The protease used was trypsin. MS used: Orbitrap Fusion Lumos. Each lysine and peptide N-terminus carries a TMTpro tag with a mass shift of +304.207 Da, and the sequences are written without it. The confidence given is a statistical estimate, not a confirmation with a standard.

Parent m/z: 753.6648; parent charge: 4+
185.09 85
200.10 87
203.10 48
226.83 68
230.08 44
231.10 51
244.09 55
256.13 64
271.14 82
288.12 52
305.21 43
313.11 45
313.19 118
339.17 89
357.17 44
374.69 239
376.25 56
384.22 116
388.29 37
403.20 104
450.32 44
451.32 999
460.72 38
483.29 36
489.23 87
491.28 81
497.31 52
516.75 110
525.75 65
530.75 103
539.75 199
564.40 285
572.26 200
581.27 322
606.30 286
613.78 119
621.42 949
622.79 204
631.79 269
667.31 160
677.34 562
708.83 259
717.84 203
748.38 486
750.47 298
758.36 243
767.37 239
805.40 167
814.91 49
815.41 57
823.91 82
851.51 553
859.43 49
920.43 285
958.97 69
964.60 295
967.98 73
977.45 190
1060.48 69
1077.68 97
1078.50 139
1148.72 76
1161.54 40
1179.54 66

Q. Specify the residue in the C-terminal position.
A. Lysine, written K.

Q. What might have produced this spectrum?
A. AN[+0.9840]DAAGDGTTTATVLAQAIITEGLK - confident

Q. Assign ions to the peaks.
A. int(TT-H2O) 185.09, int(AQ) 200.10, int(TT) 203.10, int(GDG) 230.08, int(TE) 231.10, int(AGD) 244.09, int(AQA) 271.14, int(TEG) 288.12, whole tag 305.21, int(LAQ) 313.19, b1 376.25, int(LAQA) 384.22, y1 451.32, b2 491.28, y2 564.40, b3 606.30, y3 621.42, b4 677.34, b5 748.38, y4 750.47, b6 805.40, y5 851.51, b7 920.43, y6 964.60, b8 977.45, b9-H2O 1060.48, y7 1077.68, b9 1078.50, y8 1148.72, b10-H2O 1161.54, b10 1179.54